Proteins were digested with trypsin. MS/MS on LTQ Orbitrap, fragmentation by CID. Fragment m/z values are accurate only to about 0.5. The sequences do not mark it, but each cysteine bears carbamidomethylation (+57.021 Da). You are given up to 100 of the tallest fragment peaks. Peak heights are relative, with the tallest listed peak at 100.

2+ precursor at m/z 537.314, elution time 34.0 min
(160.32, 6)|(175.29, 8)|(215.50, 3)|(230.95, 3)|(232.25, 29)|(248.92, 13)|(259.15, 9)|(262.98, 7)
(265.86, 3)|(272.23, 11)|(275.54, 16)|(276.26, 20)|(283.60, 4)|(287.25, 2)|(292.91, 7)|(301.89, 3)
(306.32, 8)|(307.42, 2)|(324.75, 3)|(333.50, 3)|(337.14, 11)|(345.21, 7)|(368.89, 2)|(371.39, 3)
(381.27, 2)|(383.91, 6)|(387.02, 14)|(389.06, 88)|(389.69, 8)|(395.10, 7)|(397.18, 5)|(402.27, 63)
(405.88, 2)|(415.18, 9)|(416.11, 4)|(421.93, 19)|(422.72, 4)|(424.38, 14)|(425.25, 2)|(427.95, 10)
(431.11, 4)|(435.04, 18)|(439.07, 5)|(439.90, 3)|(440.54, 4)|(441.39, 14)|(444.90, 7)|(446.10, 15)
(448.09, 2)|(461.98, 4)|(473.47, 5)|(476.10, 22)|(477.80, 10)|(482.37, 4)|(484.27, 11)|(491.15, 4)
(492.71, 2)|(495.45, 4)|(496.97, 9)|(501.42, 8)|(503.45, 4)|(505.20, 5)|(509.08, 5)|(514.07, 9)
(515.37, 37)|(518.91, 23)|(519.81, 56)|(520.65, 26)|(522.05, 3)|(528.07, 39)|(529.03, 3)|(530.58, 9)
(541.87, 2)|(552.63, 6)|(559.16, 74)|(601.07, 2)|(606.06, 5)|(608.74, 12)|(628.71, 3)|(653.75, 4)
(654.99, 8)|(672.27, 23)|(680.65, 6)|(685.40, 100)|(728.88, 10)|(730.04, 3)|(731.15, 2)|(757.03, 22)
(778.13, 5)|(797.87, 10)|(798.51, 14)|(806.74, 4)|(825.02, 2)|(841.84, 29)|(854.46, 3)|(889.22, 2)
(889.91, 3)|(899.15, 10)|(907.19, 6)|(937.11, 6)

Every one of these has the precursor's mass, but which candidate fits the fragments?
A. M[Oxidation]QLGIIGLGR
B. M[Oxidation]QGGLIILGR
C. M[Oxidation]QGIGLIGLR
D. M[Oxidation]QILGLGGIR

A, namely M[Oxidation]QLGIIGLGR.

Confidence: high
Matched peaks: y(1) at 175.29, y(2) at 232.25, y(3) at 345.21, y(4) at 402.27, y(5) at 515.37, y(7) at 685.40, y(8) at 798.51, b(2) at 276.26, b(3) at 389.06, b(4) at 446.10, b(5) at 559.16, b(6) at 672.27, b(2)-NH3 at 259.15, precursor-H2O^2+ at 528.07